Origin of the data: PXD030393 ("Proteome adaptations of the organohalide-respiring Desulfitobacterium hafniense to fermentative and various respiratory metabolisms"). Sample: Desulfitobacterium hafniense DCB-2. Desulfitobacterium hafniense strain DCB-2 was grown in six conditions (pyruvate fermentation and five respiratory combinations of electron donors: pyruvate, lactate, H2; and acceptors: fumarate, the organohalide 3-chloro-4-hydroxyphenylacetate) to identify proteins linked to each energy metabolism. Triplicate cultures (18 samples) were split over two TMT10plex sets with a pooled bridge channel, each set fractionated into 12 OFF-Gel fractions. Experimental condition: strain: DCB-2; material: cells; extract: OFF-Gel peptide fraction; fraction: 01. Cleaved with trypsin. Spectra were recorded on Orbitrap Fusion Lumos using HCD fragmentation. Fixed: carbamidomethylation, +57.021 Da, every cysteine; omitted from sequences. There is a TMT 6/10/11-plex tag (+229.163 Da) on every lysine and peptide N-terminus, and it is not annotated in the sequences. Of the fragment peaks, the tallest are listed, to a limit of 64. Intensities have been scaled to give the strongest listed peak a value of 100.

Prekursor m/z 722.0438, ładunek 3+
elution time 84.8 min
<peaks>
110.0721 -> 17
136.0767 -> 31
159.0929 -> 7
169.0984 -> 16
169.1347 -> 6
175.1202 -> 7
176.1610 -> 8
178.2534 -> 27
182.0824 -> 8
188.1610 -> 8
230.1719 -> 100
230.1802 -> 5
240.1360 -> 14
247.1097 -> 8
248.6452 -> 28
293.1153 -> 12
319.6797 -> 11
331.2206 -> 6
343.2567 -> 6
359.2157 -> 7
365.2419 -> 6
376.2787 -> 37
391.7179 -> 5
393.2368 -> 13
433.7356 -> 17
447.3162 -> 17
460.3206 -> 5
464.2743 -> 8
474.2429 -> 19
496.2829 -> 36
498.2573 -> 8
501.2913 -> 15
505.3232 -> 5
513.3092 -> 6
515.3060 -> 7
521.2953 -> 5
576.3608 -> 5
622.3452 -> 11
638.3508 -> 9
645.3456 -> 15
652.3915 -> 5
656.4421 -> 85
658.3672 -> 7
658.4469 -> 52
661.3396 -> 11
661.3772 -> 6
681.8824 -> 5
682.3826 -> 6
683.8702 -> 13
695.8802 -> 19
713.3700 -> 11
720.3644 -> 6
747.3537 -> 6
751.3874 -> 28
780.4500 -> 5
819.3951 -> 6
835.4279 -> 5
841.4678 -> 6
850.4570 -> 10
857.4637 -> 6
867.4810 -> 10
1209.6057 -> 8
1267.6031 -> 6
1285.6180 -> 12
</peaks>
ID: AAEHLDEM(ox)IEQFEK
Match confidence: very likely, 90%
Mods: oxidation on M8
Mass error: +7.9 ppm
Cleavages seen: 8 of 13
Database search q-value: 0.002
Protein: 4Fe-4S ferredoxin-type domain-containing protein (Dhaf_3083, B8G045)
Residues the ladder does not order: A1-E3, L5-D6, M8-E10
Annotated peaks: 110.0721 is immonium H; 230.1719 is cleaved tag; 319.6797 is b4++; 376.2787 is y1; 433.7356 is b6++; 498.2573 is b7++; 501.2913 is b3; 505.3232 is y2; 638.3508 is b4; 652.3915 is y3; 780.4500 is y4